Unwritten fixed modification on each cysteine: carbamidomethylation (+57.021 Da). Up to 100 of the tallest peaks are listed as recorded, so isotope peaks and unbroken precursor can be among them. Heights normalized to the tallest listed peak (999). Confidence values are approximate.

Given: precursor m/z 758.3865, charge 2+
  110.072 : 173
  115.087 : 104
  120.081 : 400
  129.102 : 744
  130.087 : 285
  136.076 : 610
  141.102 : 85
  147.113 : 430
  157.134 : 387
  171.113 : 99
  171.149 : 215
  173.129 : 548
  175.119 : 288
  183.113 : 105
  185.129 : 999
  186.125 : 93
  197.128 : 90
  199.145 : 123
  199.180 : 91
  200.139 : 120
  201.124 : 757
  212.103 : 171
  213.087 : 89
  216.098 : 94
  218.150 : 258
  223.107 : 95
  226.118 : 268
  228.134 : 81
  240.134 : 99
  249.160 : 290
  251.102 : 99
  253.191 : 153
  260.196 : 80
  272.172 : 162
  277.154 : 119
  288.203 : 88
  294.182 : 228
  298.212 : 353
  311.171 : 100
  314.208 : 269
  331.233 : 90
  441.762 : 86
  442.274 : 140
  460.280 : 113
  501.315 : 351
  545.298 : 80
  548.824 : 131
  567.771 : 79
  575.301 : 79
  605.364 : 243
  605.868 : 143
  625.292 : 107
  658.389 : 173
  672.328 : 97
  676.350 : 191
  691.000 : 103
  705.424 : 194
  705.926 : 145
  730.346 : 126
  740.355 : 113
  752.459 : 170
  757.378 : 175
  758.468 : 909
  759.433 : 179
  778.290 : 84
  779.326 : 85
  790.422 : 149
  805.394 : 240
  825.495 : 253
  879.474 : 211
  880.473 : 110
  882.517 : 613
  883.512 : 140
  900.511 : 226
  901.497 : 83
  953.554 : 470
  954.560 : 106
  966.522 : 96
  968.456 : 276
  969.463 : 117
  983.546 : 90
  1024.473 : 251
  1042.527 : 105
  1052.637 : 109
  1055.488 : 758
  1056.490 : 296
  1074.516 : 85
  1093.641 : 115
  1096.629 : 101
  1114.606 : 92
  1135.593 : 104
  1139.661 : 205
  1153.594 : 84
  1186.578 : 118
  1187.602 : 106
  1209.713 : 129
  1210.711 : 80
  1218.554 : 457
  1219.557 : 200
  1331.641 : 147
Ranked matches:
* IALYSYETDEAIK (confidence 99%)
Molecular formula: C69H106N14O24
Precursor error: +5.3 ppm
Bond coverage: 11 of 12
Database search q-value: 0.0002
Protein: glutathione transferase (GSTs2, A0A077D0C3)
Protein's organism: Tenebrio molitor
Residues whose order the peaks leave open: I1-A2
Fragment ions: y1 147.113, y2 260.196, y3 331.233, y4 460.280, y5 575.301, y6 676.350, y7 805.394, y8 968.456, y9 1055.488, y10 1218.554, y11 1331.641, b2 185.129, b3 298.212, y1-H2O 129.102, y1-NH3 130.087, y3-NH3 314.208, a2 157.134, Y immonium 136.076, y8 isotope 969.463, y9 isotope 1056.490, y10 isotope 1219.557

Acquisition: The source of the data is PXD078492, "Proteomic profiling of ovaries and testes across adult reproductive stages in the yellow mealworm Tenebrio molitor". The sample was obtained from Tenebrio molitor. Sample conditions: material: ovary; time: 1 days post-eclosion. The enzyme used for digestion was trypsin. Instrument: Q Exactive HF; fragmentation: HCD.